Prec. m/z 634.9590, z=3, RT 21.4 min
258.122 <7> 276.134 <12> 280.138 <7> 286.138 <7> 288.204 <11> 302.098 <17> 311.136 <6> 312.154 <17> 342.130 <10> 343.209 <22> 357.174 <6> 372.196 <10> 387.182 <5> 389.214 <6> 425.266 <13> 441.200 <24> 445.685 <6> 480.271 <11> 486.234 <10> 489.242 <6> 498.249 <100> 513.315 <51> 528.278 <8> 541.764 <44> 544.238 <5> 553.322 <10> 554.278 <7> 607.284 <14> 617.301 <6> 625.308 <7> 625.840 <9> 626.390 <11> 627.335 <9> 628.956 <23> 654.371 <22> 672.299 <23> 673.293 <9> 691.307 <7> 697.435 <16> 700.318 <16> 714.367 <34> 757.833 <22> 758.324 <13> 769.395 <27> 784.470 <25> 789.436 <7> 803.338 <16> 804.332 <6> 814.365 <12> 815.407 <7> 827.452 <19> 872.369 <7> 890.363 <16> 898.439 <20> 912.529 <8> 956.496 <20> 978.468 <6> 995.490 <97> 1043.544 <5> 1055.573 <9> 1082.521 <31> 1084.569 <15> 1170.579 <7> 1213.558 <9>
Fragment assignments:
  288.204 y2 +LR
  425.266 y3 +H
  553.322 y4 +Q
  654.371 y5 +T
  769.395 y6 +D
  898.439 y7 +E
  995.490 y8 +P
  498.249 y8 2+
  1082.521 y9 +S
  541.764 y9 2+
  1213.558 y10 +M
  607.284 y10 2+
  700.318 y12 2+ +GE
  757.833 y13 2+ +D
  814.365 y14 2+ +L
  276.134 b2 +QF
  389.214 b3 +L
  978.468 y8-NH3
  489.242 y8-H2O 2+
  691.307 y12-H2O 2+
  258.122 b2-H2O
  372.196 b3-NH3
  486.234 b4-H2O
  544.238 b5-NH3
  672.299 b6-H2O
  803.338 b7-H2O
  804.332 b7-NH3
  890.363 b8-H2O
  628.956 precursor-H2O 3+
  286.138 int LDG
  302.098 int DGE
  342.130 int PED
Possible identities:
  QFLDGEMSPEDTQHLR (confidence 99%)
Modified residues: none; Chemical formula: C80H123N23O29S; Theoretical neutral mass: 1901.8578 Da; Precursor mass error: -1.4 ppm; Intensity explained: 61%; Bonds covered: 12 of 15; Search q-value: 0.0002; Source protein: Conserved domain protein (MXAN_6460, Q1CYE0); Measured neutral mass: 1901.855 Da; Peptide ends: one end was not made by the enzyme; Order taken from the database: Q1-F2, G5-E6, L15-R16

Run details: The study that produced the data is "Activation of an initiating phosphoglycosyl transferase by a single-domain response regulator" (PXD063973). In terms of species, the sample is from Myxococcus xanthus DK 1622. Digestion was done with trypsin. The mass spectrometer used was Orbitrap Exploris 480, with HCD as the fragmentation method.